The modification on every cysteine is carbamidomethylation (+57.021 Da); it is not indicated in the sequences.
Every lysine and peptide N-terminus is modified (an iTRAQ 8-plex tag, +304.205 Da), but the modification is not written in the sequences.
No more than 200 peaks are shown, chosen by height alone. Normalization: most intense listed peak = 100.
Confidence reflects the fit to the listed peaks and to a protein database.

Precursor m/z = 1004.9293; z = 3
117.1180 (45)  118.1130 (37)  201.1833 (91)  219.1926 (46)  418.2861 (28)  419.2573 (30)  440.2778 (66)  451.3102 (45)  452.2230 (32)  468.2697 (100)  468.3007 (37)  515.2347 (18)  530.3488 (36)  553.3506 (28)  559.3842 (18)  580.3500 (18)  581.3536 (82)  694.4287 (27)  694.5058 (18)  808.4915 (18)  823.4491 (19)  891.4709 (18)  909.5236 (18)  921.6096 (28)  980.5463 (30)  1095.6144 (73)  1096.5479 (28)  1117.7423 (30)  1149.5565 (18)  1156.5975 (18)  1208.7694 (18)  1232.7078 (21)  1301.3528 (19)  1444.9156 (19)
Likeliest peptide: YIINTADICTVIVDKPHK
Conf.: 0.90
Could also be: nothing close
Monoisotopic mass: 3011.7246 Da; Mass error: +13.8 ppm; Cleavages seen: 9 of 17; From protein: Long-chain-fatty-acid--CoA ligase 6 (Acsl6, P33124); Protein positions: 188-205; Observed mass: 3011.766 Da; Stretches of unproven order: A6-D7, I8-V11, I12-D14, K15-H17
Identified fragments:
ion	m/z
b1	468.2697
b2	581.3536
b7	1095.6144
a1	440.2778
reporter	117.1180
y1	451.3102
reporter	118.1130
y4	1117.7423
b3	694.4287
y7	1444.9156
b4	808.4915
b5	909.5236

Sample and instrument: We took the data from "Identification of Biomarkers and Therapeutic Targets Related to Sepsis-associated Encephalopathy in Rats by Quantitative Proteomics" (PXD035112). Species sampled: Rattus norvegicus. Experimental condition: strain: Sprague-Dawley; material: whole brain tissue; time: 24 h after surgery; mixed groups: cecal ligation and puncture sepsis and sham surgery. The digestion used trypsin. Measurements were performed with TripleTOF 5600 as the instrument.